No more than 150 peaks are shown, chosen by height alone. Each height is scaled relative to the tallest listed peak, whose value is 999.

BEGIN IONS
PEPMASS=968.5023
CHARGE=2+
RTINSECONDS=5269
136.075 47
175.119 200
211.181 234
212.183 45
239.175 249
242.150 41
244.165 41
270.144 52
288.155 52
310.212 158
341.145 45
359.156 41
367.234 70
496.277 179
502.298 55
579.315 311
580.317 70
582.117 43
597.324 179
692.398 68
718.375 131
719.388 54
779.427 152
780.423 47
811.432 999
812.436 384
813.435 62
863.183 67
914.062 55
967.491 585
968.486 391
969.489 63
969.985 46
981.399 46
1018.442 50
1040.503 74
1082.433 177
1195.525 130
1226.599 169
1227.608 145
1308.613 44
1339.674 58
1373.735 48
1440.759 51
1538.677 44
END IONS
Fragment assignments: y_1+ +R = 175.119 | y_4+ +VLD = 502.298 | y_7+ +PPD = 811.432 | y_9+ +ND = 1040.503 | y_11+ +SV = 1226.599 | y_12+ +L = 1339.674 | b_2+ +[+26.0157]-VL = 239.175 | b_3+ +A = 310.212 | b_4+ +G = 367.234 | b_5+ +E = 496.277 | b_6+ +T = 597.324 | b_6-H2O+ = 579.315 | b_7-H2O+ = 692.398 | b_8-H2O+ = 779.427 | a_2+ = 211.181 | LAG internal = 242.150 | AGET internal = 359.156 | a_2+ isotope = 212.183 | b_6-H2O+ isotope = 580.317 | b_8-H2O+ isotope = 780.423 | y_7+ isotope = 812.436 | y_7+ 2nd isotope = 813.435 | y_11+ isotope = 1227.608
Sequence: [+26.0157]-VLAGETLSVNDPPDVLDR - 90%
Error: -2.5 ppm
Explained intensity: 64%
Bonds covered: 10 of 17
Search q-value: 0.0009
Measured neutral mass: 1934.990 Da
Residues whose order the peaks leave open: V1-L2, S8-V9, N10-D11, P12-D14, V15-D17

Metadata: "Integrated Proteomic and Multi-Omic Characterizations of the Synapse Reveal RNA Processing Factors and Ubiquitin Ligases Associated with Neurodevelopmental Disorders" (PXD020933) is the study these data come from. The study's record names Homo sapiens and Mus musculus. Protease used: trypsin. The instrument was Q Exactive, and the fragmentation method was HCD.